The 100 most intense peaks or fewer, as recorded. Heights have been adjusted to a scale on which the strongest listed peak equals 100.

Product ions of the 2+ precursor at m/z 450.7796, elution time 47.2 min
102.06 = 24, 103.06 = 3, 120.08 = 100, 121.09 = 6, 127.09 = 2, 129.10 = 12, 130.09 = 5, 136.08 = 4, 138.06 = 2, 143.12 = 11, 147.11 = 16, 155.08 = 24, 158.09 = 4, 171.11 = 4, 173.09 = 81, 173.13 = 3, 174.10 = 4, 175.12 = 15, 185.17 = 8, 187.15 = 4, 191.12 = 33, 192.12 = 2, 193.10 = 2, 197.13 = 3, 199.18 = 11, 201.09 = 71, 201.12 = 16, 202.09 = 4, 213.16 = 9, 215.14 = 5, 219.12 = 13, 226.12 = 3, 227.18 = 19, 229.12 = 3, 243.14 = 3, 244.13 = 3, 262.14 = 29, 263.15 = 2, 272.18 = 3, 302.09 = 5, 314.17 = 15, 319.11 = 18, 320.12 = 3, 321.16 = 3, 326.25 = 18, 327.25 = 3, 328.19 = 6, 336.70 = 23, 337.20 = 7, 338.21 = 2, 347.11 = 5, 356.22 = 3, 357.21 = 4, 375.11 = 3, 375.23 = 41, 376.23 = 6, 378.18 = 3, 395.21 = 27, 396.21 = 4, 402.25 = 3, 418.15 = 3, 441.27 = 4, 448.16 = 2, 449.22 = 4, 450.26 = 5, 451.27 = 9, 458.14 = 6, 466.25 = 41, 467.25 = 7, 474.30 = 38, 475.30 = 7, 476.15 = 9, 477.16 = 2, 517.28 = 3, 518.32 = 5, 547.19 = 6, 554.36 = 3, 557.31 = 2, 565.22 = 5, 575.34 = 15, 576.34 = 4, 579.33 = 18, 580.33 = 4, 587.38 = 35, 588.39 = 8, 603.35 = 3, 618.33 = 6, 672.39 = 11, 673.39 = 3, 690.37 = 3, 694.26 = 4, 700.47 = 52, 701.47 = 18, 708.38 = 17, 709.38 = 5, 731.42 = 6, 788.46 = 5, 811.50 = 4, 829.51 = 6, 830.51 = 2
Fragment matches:
  147.11 y1
  262.14 y2
  375.23 y3
  474.30 y4
  587.38 y5
  700.47 y6
  829.51 y7
  201.09 b2
  314.17 b3
  129.10 y1-H2O
  130.09 y1-NH3
  244.13 y2-H2O
  357.21 y3-H2O
  811.50 y7-H2O
  173.09 a2
  326.25 internal LLV
  328.19 internal VLD
  338.21 internal ELL-H2O
  356.22 internal ELL
  441.27 internal LVLD
  102.06 imm(E)
  174.10 a2 13C
  202.09 b2 13C
  263.15 y2 13C
  327.25 internal LLV 13C
  376.23 y3 13C
  475.30 y4 13C
  588.39 y5 13C
  701.47 y6 13C
  830.51 y7 13C
First choice: AELLVLDK
P(correct): 99%
Other contenders: none
Precursor error: +13.2 ppm | Share of listed intensity explained: 45% | Cleavages seen: 7 of 7 | Order not fixed by the main ion series: none

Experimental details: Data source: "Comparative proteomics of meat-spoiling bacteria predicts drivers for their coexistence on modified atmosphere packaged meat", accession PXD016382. Conditions of this sample: material: bacterial cells; medium: meat simulation medium; time: exponential growth phase. Proteolytic enzyme: trypsin. The instrument was Q Exactive HF-X, and the fragmentation method was HCD.